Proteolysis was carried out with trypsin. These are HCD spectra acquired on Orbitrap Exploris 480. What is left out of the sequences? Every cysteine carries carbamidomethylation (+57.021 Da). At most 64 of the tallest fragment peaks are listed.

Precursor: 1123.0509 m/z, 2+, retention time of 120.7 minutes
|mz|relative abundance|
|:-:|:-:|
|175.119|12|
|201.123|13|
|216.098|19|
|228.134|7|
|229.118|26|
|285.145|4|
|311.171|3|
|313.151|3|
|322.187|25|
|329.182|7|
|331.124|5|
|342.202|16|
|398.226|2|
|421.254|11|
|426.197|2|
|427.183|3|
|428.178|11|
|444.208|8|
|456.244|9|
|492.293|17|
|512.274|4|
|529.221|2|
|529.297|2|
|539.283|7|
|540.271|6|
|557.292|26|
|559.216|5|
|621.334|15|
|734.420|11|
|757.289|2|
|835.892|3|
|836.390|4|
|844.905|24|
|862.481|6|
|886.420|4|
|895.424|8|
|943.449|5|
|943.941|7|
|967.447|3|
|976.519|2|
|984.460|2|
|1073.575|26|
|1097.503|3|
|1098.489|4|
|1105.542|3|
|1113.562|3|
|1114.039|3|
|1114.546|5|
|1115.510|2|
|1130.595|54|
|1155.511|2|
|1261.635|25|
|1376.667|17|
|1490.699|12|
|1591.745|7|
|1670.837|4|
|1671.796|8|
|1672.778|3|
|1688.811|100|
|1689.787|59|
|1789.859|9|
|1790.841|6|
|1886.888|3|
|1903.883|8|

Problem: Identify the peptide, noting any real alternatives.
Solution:
1. DLINTPTNDMGPNQLEAVFR [0.99]

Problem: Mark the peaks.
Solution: y1 = 175.119 | y2 = 322.187 | y3 = 421.254 | y4 = 492.293 | y5 = 621.334 | y6 = 734.420 | y7 = 862.481 | y8 = 976.519 | y9 = 1073.575 | y10 = 1130.595 | y11 = 1261.635 | y12 = 1376.667 | y13 = 1490.699 | y14 = 1591.745 | y15 = 1688.811 | y15++ = 844.905 | y16 = 1789.859 | y16++ = 895.424 | y17 = 1903.883 | b2 = 229.118 | b3 = 342.202 | b4 = 456.244 | b5 = 557.292 | b9 = 984.460 | b10 = 1115.510 | y10-NH3 = 1113.562 | y15-NH3 = 1671.796 | y15-H2O++ = 835.892 | y15-NH3++ = 836.390 | y16-H2O++ = 886.420 | y17-NH3 = 1886.888 | y17-H2O++ = 943.449 | y17-NH3++ = 943.941 | b5-H2O = 539.283 | b5-NH3 = 540.271 | b9-NH3 = 967.447 | b10-H2O = 1097.503 | b10-NH3 = 1098.489 | b11-NH3 = 1155.511 | a2 = 201.123 | a5 = 529.297 | prec-H2O++ = 1114.039 | prec-NH3++ = 1114.546 | NT internal = 216.098 | IN internal = 228.134 | INT-H2O internal = 311.171 | NTP internal = 313.151 | INT internal = 329.182 | TND internal = 331.124 | PTND internal = 428.178 | PTNDM internal = 559.216

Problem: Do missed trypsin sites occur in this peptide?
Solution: No, none.